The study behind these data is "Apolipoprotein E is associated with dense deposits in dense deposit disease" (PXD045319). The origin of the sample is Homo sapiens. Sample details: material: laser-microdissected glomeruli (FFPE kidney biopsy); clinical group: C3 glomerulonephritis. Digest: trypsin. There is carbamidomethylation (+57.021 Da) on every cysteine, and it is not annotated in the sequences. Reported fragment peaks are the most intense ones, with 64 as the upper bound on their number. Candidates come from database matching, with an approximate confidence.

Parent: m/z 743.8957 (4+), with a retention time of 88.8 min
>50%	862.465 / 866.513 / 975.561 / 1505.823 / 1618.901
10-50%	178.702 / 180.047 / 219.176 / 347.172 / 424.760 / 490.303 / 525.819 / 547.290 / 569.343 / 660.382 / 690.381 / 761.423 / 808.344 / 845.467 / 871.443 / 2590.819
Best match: KQNVVPTVLALGSDVDM[+15.9949]DVLTTLSLGDR
Estimated probability: 90%
Not ruled out: n/a
PTMs: oxidation on M17
Formula: C127H218N34O45S
Monoisotopic mass: 2971.5536 Da
Precursor error: +0.0 ppm
Explained intensity: 65%
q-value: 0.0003
Source protein: Collagen alpha-2(VI) chain (COL6A2, P12110)
Taxon: Homo sapiens
Neutral mass: 2971.554 Da
What each peak is:
347.172	y3+
547.290	y5+
761.423	y7+
862.465	y8+
975.561	y9+
569.343	b5+
866.513	b8+
490.303	b9++
525.819	b10++
424.760	b8-H2O++
1618.901	b16-H2O+